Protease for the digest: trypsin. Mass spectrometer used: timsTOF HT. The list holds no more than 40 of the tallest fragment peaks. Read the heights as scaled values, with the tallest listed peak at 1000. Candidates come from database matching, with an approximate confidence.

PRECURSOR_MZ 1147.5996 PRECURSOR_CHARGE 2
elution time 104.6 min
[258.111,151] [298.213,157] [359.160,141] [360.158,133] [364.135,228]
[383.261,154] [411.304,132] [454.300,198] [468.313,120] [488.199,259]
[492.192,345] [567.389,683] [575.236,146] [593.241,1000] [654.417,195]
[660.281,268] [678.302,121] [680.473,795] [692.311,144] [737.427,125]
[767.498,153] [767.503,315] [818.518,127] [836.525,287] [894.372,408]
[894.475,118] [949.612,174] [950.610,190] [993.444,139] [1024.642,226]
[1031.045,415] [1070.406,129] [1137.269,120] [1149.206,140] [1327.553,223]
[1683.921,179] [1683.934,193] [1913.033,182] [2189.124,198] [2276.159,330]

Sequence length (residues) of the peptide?
Residue count: 22.

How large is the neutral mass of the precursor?
The calculation (m/z − 1.00728) × 2 returns 2293.185 Da.

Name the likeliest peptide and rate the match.
* ALLIGVLSSLGNYVDSVTQEES, confident, 99%

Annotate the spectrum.
258.11: internal QE
298.21: b3
364.14: y3
411.30: b4
468.31: b5
488.20: internal TQEE
492.19: y4
567.39: b6
575.24: y5-H2O
593.24: y5
680.47: b7
692.31: y6
767.50: b8
836.53: b9-H2O
894.37: y8
949.61: b10-H2O
950.61: b10-H2O 13C
993.44: y9
1024.64: b11
1327.55: y12
1683.93: b17-H2O
1913.03: b19-H2O
2189.12: b21

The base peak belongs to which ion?
At m/z 593.241: y5, corresponding to the last 5 residues (TQEES), charge 1+.

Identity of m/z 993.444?
m/z 993.444 is due to y9, that is, the last 9 residues (VDSVTQEES), charge 1+.

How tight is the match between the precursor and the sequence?
Using the theoretical m/z of 1147.5917, one obtains an error of +6.9 ppm.

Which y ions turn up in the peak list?
y3, y4, y5, y6, y8, y9 and y12.